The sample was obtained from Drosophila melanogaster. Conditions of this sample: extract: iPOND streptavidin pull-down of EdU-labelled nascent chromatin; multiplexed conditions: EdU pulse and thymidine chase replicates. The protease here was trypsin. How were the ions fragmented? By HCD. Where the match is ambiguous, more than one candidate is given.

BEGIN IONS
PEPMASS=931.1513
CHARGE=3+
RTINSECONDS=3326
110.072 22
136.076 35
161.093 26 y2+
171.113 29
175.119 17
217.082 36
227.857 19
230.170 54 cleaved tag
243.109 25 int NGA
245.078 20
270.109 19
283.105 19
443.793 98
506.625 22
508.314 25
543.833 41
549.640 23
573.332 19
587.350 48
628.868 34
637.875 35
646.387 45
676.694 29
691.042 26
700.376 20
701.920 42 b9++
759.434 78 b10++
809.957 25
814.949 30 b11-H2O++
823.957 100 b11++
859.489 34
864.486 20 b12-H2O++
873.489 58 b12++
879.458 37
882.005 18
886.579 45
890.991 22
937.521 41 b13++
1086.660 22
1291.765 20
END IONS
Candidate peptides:
  AK[+229.1629]LDEASTK[+229.1629]DEVQNGAEASEVAA: strong
Chemical formula: C111[13C]8H197N29[15N]2O45 | Theoretical neutral mass: 2790.4289 Da | Precursor mass error: +1.1 ppm | Share of listed intensity explained: 34% | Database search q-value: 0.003 | Neutral mass: 2790.432 Da | Order taken from the database: A1-K9, N14-V21